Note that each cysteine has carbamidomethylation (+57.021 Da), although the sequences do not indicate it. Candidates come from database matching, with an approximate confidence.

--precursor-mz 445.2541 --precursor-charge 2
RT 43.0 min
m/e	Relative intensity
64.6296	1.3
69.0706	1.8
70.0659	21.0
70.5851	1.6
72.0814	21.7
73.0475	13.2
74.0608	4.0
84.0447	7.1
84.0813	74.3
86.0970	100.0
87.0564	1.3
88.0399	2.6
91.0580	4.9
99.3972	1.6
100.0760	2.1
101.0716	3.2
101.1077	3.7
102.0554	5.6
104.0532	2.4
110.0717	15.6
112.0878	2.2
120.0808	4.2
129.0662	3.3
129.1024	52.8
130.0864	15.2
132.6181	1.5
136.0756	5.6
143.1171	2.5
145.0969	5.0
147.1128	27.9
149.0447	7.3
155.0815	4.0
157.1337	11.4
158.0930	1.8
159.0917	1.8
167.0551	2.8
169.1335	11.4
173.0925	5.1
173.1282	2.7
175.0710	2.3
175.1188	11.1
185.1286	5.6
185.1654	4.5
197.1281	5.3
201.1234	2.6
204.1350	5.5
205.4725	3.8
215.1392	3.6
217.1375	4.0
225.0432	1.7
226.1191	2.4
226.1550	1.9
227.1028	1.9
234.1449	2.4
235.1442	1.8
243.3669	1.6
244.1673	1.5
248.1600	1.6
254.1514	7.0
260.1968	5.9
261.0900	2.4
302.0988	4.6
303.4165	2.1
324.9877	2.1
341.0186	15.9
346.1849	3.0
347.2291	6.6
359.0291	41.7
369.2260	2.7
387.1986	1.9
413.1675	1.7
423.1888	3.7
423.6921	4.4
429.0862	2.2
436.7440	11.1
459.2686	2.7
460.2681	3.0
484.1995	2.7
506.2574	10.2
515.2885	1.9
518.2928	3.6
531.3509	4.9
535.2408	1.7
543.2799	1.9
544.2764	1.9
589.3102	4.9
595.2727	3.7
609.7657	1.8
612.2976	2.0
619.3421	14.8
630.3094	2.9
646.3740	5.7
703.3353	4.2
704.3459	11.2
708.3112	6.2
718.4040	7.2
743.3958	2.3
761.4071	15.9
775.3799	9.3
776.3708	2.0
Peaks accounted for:
147.11,y_1
260.20,y_2
347.23,y_3
531.35,y_5
646.37,y_6
761.41,y_7
543.28,b_5
630.31,b_6
743.40,b_7
129.10,y_1-H2O
130.09,y_1-NH3
226.12,b_2-H2O
227.10,b_2-NH3
413.17,b_4-NH3
612.30,b_6-H2O
101.11,a_1
436.74,precursor-NH3++
302.10,int DDA
84.08,imm(K-NH3)
86.10,imm(L/I)
88.04,imm(D)
Match: KDDALSLK - 0.99
Theoretical neutral mass: 888.4916 Da | Share of listed intensity explained: 45% | Bond coverage: 6 of 7 | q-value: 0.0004 | Protein match: Nucleolar MIF4G domain-containing protein 1 (NOM1, Q5C9Z4) | Measured neutral mass: 888.494 Da | Residues whose order the peaks leave open: A4-L5

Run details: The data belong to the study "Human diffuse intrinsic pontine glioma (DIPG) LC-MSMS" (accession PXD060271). Material from Homo sapiens was analysed. The peptides come from proteins digested with trypsin. The spectra come from Q Exactive HF, and fragmentation was by HCD.